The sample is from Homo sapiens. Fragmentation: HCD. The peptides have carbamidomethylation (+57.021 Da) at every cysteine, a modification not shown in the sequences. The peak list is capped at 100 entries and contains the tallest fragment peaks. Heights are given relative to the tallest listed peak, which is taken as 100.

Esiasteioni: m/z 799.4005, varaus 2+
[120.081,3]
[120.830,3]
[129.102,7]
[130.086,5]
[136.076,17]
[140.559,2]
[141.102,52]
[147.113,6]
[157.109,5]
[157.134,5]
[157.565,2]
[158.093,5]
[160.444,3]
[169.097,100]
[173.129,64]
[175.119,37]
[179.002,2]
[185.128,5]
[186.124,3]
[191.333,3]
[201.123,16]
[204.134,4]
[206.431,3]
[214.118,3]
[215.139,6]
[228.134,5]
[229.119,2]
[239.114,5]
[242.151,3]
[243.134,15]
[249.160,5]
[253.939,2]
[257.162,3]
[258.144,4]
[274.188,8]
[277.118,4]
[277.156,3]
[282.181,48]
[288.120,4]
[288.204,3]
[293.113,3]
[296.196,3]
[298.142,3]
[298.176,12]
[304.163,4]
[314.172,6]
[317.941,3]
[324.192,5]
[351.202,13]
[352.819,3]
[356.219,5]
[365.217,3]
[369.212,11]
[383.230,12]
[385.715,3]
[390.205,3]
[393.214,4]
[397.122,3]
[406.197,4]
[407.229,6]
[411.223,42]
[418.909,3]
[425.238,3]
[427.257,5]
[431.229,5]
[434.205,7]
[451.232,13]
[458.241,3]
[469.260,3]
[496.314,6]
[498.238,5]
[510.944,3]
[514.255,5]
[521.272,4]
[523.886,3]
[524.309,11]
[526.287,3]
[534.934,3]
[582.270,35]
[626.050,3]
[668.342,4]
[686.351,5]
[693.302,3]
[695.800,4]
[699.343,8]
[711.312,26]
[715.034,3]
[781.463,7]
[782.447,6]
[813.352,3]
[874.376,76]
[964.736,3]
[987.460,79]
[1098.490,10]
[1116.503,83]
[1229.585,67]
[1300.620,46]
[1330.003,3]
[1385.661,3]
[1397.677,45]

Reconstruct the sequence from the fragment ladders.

The neutral mass of the precursor (m/z 799.4005, 2+) is 1596.786 Da.

The y ladder begins at 19.018 (water plus a proton) and is read from the C-terminus:
y1 175.119: +156.101 = R
y2 304.163: +129.044 = E
y3 451.232: +147.069 = F
y4 582.270: +131.038 = M
y5 711.312: +129.042 = E
y6 874.376: +163.064 = Y
y7 987.460: +113.084 = L/I
y8 1116.503: +129.043 = E
y9 1229.585: +113.082 = L/I
y10 1300.620: +71.035 = A
y11 1397.677: +97.057 = P
What remains between the final y ion and the whole peptide (MH+)? 200.12 = a gap consistent with L/I + S, or T + V

Series: b; read from: N-terminus; start: a proton (1.007):
b2 201.123: +200.116 = a gap consistent with L/I + S, or T + V
b3 298.176: +97.053 = P
b4 369.212: +71.036 = A

Sequence with mass gaps: <200.116>PALELYEMFER. L = Leu or Ile.

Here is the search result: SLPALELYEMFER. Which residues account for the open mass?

- SL: calculated 200.116, observed 200.116
Whole peptide: calculated 1596.786 Da, measured 1596.786.

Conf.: confident
Marked peaks:
mz,ion
120.081,imm. F
136.076,imm. Y
141.102,internal-PA-CO
157.109,y1-H2O
157.134,internal-AL-CO
158.093,y1-NH3
169.097,internal-PA
173.129,a2
175.119,y1
185.128,internal-AL
201.123,b2
215.139,internal-LE-CO
243.134,internal-LE
249.160,internal-LY-CO
277.118,internal-FE
277.156,internal-LY
282.181,internal-LPA
293.113,internal-YE
298.176,b3
304.163,y2
314.172,internal-ALE
351.202,b4-H2O
356.219,internal-LEL
369.212,b4
406.197,internal-ELY
411.223,internal-PALE
427.257,internal-ALEL
434.205,y3-NH3
451.232,y3
524.309,internal-PALEL
582.270,y4
693.302,y5-H2O
699.343,y11++
711.312,y5
874.376,y6
987.460,y7
1098.490,y8-H2O
1116.503,y8
1229.585,y9
1300.620,y10
1397.677,y11